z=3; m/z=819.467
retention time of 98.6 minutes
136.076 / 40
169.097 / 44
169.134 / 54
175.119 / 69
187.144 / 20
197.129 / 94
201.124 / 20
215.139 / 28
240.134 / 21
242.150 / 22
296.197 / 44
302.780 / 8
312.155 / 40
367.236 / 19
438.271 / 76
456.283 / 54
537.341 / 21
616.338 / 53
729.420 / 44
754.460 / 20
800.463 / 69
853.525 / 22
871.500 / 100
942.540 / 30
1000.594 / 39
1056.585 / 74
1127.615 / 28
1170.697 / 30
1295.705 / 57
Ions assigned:
y1 +R 175.12
y5 616.34
y6 +I 729.42
y7 +A 800.46
y8 +A 871.50
y9 +A 942.54
y10 +N 1056.59
y11 +A 1127.62
y13 +PA 1295.71
b3 +VAA 242.15
b6-H2O 537.34
int PA 169.10
int PV-CO 169.13
int TL-CO 187.14
int PV 197.13
int VT 201.12
int TL 215.14
int PAA 240.13
int PVV 296.20
int PVD 312.16
Match: VAAVTLPVVPVDPAANAAAIIEQAR [0.90]
Mods: none | Calculated mass: 2455.3799 Da

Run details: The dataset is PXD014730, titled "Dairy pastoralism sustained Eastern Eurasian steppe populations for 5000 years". Recorded for this sample: organism: Homo sapiens (ancient); material: dental calculus; extract: demineralized, SP3 protein extraction. The peptides result from digestion with trypsin. The mass spectrometer used for acquisition was Q Exactive.